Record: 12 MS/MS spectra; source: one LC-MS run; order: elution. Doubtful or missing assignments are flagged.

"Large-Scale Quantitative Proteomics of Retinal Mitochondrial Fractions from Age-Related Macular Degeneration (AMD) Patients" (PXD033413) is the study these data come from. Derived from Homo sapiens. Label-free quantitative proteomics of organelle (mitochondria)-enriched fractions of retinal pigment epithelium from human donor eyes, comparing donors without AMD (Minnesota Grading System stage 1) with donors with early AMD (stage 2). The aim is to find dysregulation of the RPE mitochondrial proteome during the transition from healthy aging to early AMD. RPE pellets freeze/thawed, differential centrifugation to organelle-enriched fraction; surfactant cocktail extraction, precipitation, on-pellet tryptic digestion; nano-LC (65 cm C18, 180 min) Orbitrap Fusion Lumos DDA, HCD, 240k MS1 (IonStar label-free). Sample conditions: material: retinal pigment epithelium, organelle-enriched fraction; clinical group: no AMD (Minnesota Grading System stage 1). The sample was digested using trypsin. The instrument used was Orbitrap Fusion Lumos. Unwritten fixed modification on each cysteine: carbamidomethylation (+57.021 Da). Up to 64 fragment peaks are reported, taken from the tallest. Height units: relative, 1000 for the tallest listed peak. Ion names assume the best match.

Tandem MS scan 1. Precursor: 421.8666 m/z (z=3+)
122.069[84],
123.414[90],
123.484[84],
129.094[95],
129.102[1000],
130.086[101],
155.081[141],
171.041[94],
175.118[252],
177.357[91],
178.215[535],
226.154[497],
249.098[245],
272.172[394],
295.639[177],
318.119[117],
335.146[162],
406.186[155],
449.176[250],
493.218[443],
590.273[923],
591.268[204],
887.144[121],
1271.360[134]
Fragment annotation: {"a2": 155.081, "y1": 175.118, "internal PK": 226.154, "y5(2+)": 295.639, "y2-NH3": 318.119, "y2": 335.146, "y3": 406.186, "b4": 449.176, "y4": 493.218, "y5": 590.273}
Peptide call: [Gln->pyro-Glu]-QAEHPKPSACR
ID confidence: very high
Mods: cyclisation to pyroglutamate on the N-terminus | Formula: C52H82N18O17S | Bonds covered: 6 of 10 | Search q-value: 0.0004 | Taxon: Homo sapiens

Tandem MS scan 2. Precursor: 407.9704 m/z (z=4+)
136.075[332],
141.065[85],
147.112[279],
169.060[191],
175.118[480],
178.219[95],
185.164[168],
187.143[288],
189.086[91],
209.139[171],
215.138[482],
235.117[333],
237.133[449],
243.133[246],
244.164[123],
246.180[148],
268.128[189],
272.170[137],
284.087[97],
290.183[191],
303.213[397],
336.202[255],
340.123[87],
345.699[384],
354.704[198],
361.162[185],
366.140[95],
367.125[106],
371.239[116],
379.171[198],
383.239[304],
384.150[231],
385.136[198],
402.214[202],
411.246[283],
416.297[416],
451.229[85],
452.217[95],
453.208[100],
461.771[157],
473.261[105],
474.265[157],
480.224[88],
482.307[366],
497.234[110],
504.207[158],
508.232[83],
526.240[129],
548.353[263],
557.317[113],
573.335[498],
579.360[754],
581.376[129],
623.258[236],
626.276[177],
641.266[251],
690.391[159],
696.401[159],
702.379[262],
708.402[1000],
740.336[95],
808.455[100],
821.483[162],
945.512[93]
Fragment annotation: {"immonium Y": 136.075, "y1": 147.112, "a2": 185.164, "y7(2+)": 473.261, "y6": 808.455, "y7": 945.512}
Peptide call: VLENVEHYQELKK
ID confidence: high
Mods: none | Formula: C73H117N19O23 | Bonds covered: 3 of 12 | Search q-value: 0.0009 | Taxon: Homo sapiens
Another precursor seems to contribute: QGDTIEYLKR, 3+, precursor 408.22. Ions: y1 175.118, y2 303.213, y3 416.297, y4 579.360, y5 708.402, y6 821.483

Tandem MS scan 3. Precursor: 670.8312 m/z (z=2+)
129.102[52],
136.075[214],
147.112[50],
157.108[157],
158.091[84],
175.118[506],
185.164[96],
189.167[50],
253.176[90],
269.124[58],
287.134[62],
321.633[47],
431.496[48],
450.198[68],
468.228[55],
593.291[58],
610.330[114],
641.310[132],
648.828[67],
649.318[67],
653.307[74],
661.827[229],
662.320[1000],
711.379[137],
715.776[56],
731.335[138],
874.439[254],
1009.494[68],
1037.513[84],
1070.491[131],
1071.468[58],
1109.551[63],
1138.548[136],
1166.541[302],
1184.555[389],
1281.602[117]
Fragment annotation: {"immonium Y": 136.075, "y1-H2O": 157.108, "y1-NH3": 158.091, "y1": 175.118, "y2-NH3": 287.134, "y3-NH3": 450.198, "b5": 610.330, "precursor-H2O(2+)": 661.827, "precursor-NH3(2+)": 662.320, "b6": 711.379, "y5": 731.335, "b7": 874.439, "b8": 1037.513, "a9": 1138.548, "b9": 1166.541, "y9": 1184.555}
Peptide call: RPNLETYYER
ID confidence: very high
Mods: none | Formula: C59H89N17O19 | Bonds covered: 6 of 9 | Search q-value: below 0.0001 | Taxon: Homo sapiens

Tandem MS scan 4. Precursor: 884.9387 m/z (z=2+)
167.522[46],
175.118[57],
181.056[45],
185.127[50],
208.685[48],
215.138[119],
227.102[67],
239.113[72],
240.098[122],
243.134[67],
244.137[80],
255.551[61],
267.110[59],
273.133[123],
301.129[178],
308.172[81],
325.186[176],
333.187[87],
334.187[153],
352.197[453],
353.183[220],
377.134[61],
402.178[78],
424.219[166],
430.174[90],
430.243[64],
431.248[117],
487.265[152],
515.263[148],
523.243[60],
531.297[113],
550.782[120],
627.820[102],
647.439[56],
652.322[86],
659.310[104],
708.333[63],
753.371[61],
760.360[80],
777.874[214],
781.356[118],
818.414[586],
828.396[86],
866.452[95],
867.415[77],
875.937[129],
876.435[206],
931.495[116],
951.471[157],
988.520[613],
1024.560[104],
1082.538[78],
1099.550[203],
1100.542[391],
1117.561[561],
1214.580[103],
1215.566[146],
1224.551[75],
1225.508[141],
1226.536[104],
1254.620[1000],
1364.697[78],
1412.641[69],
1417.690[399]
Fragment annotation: {"y1": 175.118, "b2": 215.138, "internal TH": 239.113, "internal HE": 267.110, "internal HY-CO": 273.133, "internal HY": 301.129, "y3": 333.187, "b3-H2O": 334.187, "b3": 352.197, "internal THY": 402.178, "internal YHE": 430.174, "a4": 487.265, "b4": 515.263, "y11(2+)": 627.820, "b5": 652.322, "a6": 753.371, "y13(2+)": 777.874, "b6": 781.356, "y7": 818.414, "y14(2+)": 828.396, "precursor-H2O(2+)": 875.937, "precursor-NH3(2+)": 876.435, "y8": 931.495, "b8": 951.471, "y9": 988.520, "y10-H2O": 1099.550, "y10-NH3": 1100.542, "y10": 1117.561, "y11": 1254.620, "y12": 1417.690}
Peptide call: LTHYHEGLPTTWGTR
ID confidence: very high
Mods: none | Formula: C80H117N23O23 | Bonds covered: 10 of 14 | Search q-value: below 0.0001 | Taxon: Homo sapiens

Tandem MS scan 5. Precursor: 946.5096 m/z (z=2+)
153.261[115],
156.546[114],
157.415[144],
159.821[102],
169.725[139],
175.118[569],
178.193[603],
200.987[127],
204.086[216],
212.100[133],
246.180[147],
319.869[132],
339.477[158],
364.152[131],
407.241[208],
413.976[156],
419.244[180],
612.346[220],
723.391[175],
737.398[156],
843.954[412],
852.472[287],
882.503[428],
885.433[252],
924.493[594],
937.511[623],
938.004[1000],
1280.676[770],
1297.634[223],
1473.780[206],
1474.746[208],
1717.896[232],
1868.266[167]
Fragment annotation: {"y1": 175.118, "y3": 419.244, "b6": 612.346, "b14(2+)": 737.398, "y15-NH3(2+)": 843.954, "y15(2+)": 852.472, "precursor-H2O(2+)": 937.511, "precursor-NH3(2+)": 938.004, "y11": 1280.676, "b14": 1473.780, "b16": 1717.896}
Peptide call: STPGLRPQHLSGLEMIR
ID confidence: high
Mods: none | Formula: C81H138N26O24S | Bonds covered: 4 of 16 | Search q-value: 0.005 | Taxon: Homo sapiens

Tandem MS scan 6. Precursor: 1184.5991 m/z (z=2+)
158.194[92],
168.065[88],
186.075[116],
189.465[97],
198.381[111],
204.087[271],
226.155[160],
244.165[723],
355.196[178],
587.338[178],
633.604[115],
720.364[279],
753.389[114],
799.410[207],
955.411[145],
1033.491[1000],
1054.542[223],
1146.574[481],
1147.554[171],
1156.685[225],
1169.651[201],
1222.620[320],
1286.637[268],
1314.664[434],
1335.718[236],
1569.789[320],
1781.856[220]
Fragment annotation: {"y2-H2O": 226.155, "y2": 244.165, "y3-H2O": 355.196, "y5": 587.338, "b6": 720.364, "y7": 799.410, "b9": 1033.491, "y10": 1054.542, "b10": 1146.574, "y12": 1222.620, "b12": 1314.664, "y13": 1335.718, "b15": 1569.789, "b17": 1781.856}
Peptide call: YRSEALPTDLPAPSAPDLTEPK
ID confidence: high
Mods: none | Formula: C105H166N26O36 | Bonds covered: 7 of 21 | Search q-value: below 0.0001 | Taxon: Homo sapiens

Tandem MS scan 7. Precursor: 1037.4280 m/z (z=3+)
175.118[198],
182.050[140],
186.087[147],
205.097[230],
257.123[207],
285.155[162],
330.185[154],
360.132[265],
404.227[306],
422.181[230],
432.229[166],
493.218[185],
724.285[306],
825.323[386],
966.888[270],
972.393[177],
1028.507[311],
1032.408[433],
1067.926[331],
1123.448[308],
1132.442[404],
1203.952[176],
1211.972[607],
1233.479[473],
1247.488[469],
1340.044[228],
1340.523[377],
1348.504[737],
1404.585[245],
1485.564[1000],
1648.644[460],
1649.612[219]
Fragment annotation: {"y1": 175.118, "internal GQ": 186.087, "internal FG": 205.097, "internal AGQ": 257.123, "internal GNL": 285.155, "internal QAC": 360.132, "a5": 404.227, "y3": 422.181, "b5": 432.229, "y4": 493.218, "y6": 724.285, "y7": 825.323, "y16(2+)": 966.888, "y8": 972.393, "y17(2+)": 1032.408, "y18(2+)": 1067.926, "y19-NH3(2+)": 1123.448, "y9": 1132.442, "y20(2+)": 1211.972, "y10": 1233.479, "y21(2+)": 1247.488, "y23(2+)": 1340.044, "y11": 1348.504, "y12": 1485.564, "y13": 1648.644}
Peptide call: GVFGAGQACQAMGNLYHDTCFTCAACSR
ID confidence: very high
Mods: only the fixed ones | Formula: C127H192N40O42S5 | Bonds covered: 17 of 27 | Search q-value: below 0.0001 | Taxon: Homo sapiens

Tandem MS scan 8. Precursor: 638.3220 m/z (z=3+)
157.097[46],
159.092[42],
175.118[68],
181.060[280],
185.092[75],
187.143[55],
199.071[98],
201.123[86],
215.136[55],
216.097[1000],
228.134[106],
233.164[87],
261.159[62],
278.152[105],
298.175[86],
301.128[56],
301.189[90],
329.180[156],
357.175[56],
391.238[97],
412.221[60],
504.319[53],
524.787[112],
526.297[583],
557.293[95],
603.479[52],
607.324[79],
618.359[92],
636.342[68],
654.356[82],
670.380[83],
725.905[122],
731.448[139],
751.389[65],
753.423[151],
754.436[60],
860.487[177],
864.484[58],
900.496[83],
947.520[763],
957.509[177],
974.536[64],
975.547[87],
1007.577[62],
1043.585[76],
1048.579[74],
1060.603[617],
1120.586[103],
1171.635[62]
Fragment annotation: {"immonium W": 159.092, "a2": 187.143, "b2": 215.136, "b3-H2O": 298.175, "y3": 301.189, "y4-NH3": 412.221, "y5": 526.297, "y6": 654.356, "y7": 753.423, "y8": 900.496, "y9": 957.509, "y10": 1120.586}
Peptide call: ITTWYQYGFVQPQGPK
ID confidence: very high
Mods: none | Formula: C92H129N21O24 | Bonds covered: 8 of 15 | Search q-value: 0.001 | Taxon: Homo sapiens
Another precursor seems to contribute: SQISELNLLMK, 2+, precursor 638.35. Ions: b2 216.097, y2 278.152, b3 329.180, y3 391.238, y4 504.319, y5 618.359, y6 731.448, y7 860.487, y8 947.520, y9 1060.603

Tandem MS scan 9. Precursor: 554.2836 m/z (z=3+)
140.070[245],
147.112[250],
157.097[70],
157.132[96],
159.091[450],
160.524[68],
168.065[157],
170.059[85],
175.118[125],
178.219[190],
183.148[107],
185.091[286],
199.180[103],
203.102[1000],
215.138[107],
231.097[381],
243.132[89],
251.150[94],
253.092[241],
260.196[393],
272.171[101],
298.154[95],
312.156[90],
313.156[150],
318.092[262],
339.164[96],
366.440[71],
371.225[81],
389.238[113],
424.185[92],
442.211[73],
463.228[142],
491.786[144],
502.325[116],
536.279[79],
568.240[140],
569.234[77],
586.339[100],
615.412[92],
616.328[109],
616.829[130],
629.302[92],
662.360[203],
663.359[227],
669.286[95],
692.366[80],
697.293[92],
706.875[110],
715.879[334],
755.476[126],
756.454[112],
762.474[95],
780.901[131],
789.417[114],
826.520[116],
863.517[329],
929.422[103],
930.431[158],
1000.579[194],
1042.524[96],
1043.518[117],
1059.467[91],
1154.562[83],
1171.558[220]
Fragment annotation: {"y1": 147.112, "a2": 203.102, "b2": 231.097, "y2": 260.196, "internal SDD": 318.092, "y3-H2O": 371.225, "y3": 389.238, "y8-H2O(2+)": 491.786, "y4": 502.325, "y5": 615.412, "y11-H2O(2+)": 663.359, "y12-H2O(2+)": 706.875, "y12(2+)": 715.879, "y6": 762.474, "y7": 863.517, "y8": 1000.579}
Peptide call: TESDDLHTFLLEIK
ID confidence: very high
Mods: none | Formula: C74H117N17O26 | Bonds covered: 9 of 13 | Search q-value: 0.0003 | Taxon: Homo sapiens

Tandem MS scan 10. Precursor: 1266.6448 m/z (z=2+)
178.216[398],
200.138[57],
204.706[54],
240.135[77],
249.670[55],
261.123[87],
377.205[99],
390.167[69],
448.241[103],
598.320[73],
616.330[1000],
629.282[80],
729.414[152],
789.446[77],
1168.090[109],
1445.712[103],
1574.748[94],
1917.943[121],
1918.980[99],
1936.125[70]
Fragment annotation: {"b2": 200.138, "internal PAA": 240.135, "internal PY": 261.123, "y3": 377.205, "internal PYE": 390.167, "y4": 448.241, "y6-H2O": 598.320, "y6": 616.330, "y7": 729.414}
Peptide call: AKPYEGSILEVDCDILIPAATEK
ID confidence: low

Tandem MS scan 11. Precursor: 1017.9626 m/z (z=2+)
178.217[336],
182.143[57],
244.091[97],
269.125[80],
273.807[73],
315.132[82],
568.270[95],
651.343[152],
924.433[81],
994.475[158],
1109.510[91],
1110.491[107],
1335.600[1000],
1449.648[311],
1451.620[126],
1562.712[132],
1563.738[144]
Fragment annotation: {"internal QD": 244.091, "b3-H2O": 269.125, "b6-H2O": 568.270, "y5": 651.343, "y8": 994.475, "y9": 1109.510, "y11": 1335.600, "y12": 1449.648, "y13": 1562.712}
Peptide call: GTQDALNPEDEVDEFLSR
ID confidence: high
Mods: none | Formula: C85H131N23O35 | Bonds covered: 6 of 17 | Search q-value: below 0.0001 | Taxon: Homo sapiens

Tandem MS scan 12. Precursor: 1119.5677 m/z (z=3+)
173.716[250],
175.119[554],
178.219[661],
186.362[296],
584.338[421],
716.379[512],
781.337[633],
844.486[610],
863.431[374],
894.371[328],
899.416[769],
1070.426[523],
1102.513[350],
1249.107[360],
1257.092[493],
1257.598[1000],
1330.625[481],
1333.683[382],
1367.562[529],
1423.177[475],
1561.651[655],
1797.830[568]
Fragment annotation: {"y1": 175.119, "b6": 584.338, "b8": 844.486, "y14(2+)": 899.416, "y21(2+)": 1257.092, "y21(2+) isotope": 1257.598, "y22(2+)": 1330.625, "y14": 1797.830}
Peptide call: KGDLVAIFPPVLHGDPEIFEAPEEFRYDR
ID confidence: low